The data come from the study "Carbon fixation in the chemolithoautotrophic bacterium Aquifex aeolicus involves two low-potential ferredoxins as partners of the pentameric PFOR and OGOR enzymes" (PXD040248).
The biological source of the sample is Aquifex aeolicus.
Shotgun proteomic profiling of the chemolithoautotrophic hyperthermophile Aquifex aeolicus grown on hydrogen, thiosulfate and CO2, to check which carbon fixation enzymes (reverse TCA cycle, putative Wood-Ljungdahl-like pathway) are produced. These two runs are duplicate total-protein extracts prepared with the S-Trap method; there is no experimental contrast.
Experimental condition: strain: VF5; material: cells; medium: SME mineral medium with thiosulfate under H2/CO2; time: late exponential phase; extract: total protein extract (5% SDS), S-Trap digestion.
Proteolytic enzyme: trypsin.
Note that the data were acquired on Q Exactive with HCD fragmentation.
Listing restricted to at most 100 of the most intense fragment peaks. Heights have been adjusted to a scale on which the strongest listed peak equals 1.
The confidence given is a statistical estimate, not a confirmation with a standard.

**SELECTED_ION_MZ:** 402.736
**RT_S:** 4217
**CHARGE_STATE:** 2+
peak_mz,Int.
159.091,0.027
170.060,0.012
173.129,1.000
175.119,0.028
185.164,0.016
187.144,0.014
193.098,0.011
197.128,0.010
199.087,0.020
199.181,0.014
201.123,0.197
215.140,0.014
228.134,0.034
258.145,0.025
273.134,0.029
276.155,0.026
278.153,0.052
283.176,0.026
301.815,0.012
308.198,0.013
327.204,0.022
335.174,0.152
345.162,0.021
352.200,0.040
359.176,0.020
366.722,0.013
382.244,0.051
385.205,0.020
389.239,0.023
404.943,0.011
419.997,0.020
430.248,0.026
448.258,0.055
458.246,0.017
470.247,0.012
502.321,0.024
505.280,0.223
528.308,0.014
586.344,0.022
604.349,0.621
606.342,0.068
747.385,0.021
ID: SIVGIGMK
Assignment confidence: 99%
Other candidates: none close
PTMs: none | Bonds covered: 5 of 7 | Protein match: Aspartokinase (lysC, O67221) | Position in protein: 342-349 | Measured neutral mass: 803.457 Da | Termini: one end was not made by the enzyme | Residues whose order the peaks leave open: S1-I2, M7-K8
Fragment matches:
a2 173.129
b2 201.123
internal GIG 228.134
y2 278.153
internal VGIG 327.204
y3 335.174
internal GIGM 359.176
y4-H2O 430.248
y4 448.258
y5 505.280
y6 604.349